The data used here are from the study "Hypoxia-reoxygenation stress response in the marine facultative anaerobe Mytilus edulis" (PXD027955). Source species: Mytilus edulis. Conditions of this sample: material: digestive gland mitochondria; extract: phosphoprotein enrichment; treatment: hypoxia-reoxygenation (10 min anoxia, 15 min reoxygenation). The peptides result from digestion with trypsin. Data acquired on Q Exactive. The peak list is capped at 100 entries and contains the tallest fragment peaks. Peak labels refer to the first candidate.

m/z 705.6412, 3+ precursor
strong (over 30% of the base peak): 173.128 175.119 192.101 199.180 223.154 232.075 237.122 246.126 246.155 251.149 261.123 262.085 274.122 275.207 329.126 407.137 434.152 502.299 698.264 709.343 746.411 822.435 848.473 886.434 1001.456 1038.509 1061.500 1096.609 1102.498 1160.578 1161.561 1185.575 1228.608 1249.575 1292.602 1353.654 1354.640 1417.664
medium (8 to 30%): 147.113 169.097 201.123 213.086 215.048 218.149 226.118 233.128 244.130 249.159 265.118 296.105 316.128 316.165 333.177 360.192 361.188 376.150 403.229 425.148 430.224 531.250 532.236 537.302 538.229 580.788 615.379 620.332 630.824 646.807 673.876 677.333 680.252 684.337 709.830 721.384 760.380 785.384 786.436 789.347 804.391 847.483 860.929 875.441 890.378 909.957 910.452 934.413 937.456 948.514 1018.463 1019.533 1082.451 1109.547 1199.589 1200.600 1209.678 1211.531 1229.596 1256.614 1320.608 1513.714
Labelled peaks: y1 at 147.11 | y2 at 275.21 | y4 at 537.30 | y5 at 684.34 | y6 at 785.38 | y7 at 886.43 | y8 at 1001.46 | y9 at 1102.50 | y10 at 1249.58 | y11 at 1320.61 | y12 at 1417.66 | y12^2 at 709.34 | y13^2 at 789.35 | b2 at 265.12 | b3 at 425.15 | b4 at 538.23 | b5 at 698.26 | y6-CH4SO at 721.38 | y7-CH4SO at 822.44 | y8-CH4SO at 937.46 | y9-CH4SO at 1038.51 | y10-CH4SO at 1185.58 | y11-CH4SO at 1256.61 | y12-CH4SO^2 at 677.33 | b3-H2O at 407.14 | b5-H2O at 680.25 | a2 at 237.12 | int PAF at 316.17 | int C[Carbamidomethyl]PA at 329.13 | int C[Carbamidomethyl]LC[Carbamidomethyl] at 434.15 | int PAFTD at 532.24
Proposed peptide: YTC[Carbamidomethyl]LC[Carbamidomethyl]PAFTDTTM[Oxidation]FDKK (0.90)
Modified residues: carbamidomethylation on C3, carbamidomethylation on C5 and oxidation on M13 | Intensity explained: 34% | Backbone bonds with an ion: 14 of 16 | Neutral mass: 2113.902 Da